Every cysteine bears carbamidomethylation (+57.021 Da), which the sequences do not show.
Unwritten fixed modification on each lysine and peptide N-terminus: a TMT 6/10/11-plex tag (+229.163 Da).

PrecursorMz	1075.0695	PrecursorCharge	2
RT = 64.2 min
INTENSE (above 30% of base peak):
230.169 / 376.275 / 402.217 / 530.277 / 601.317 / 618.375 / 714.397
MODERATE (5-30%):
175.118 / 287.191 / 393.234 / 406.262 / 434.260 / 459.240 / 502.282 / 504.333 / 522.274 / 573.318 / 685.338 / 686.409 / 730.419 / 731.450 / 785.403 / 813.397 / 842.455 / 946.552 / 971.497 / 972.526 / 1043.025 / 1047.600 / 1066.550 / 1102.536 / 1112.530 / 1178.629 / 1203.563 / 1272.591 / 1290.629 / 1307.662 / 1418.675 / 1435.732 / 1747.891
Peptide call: GDGAALQEMTSQINQK, 99%
Elemental formula: C84[13C]8H155N23[15N]2O31S
Calculated monoisotopic mass: 2148.1251 Da
Intensity explained: 67%
Backbone bonds with an ion: 14 of 15
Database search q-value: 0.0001
Measured neutral mass: 2148.124 Da
Fragment annotation: 230.169 is tag ion; 601.317 is b5; 402.217 is b2; 376.275 is y1; 618.375 is y3; 530.277 is b4; 714.397 is b6; 971.497 is b8; 842.455 is b7; 1418.675 is b12; 502.282 is a4; 504.333 is y2; 287.191 is b1; 1102.536 is b9; 459.240 is b3; 946.552 is y6; 573.318 is a5; 1066.550 is precursor-17^2; 1435.732 is y10; 1178.629 is y8; 1047.600 is y7

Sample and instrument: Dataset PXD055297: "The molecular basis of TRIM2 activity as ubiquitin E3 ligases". Organisms in this study: Homo sapiens and Mus musculus. Sample conditions: method: TMT isobaric labelling, high pH reversed-phase fractionation, nanoLC-MS/MS DDA; fraction: fraction 11. Digestion was done with trypsin. The fragments were produced by HCD.